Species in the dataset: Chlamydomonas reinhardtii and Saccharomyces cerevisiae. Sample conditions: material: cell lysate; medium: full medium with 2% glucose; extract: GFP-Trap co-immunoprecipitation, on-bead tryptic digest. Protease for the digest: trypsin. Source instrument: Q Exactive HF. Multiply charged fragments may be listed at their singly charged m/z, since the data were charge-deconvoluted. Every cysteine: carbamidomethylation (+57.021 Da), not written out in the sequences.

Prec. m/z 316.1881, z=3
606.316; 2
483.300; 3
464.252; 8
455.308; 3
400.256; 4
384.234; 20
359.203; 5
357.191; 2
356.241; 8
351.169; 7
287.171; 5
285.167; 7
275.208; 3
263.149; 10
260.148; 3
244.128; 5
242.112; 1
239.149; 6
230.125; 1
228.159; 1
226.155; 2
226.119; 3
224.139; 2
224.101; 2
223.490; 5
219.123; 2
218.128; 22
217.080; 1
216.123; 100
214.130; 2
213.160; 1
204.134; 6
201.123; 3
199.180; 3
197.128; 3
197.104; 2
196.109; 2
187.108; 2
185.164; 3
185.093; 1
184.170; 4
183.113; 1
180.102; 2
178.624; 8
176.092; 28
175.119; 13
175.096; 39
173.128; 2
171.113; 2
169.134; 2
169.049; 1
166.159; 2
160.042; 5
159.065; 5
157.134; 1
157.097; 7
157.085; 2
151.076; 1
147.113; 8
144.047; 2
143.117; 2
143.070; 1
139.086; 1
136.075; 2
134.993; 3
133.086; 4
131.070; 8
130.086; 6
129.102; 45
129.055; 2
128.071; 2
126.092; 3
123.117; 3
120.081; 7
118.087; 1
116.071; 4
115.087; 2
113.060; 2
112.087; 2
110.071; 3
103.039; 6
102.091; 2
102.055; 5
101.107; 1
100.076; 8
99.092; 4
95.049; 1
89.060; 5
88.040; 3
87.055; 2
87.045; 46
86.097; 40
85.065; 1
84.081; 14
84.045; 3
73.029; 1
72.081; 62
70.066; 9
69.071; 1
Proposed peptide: GRAVVLM(+15.99)GK
Est. probability: 99%
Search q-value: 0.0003; Source protein: Large ribosomal subunit protein uL10 (RPP0, P05317); Precursor neutral mass: 945.542 Da
Explained peaks:
72.081,imm V
129.102,y1-H2O
86.097,imm L/I
176.092,y3++
384.234,b4
84.081,imm K-NH3
464.252,y4
147.113,y1
356.241,a4
285.167,b3
351.169,y3
204.134,y2
130.086,y1-NH3
287.171,y3-CH4SO
400.256,y4-CH4SO
455.308,a5
483.300,b5
214.130,b2
197.104,b2-NH3
187.108,y2-NH3
112.087,imm R-NH3
101.107,imm K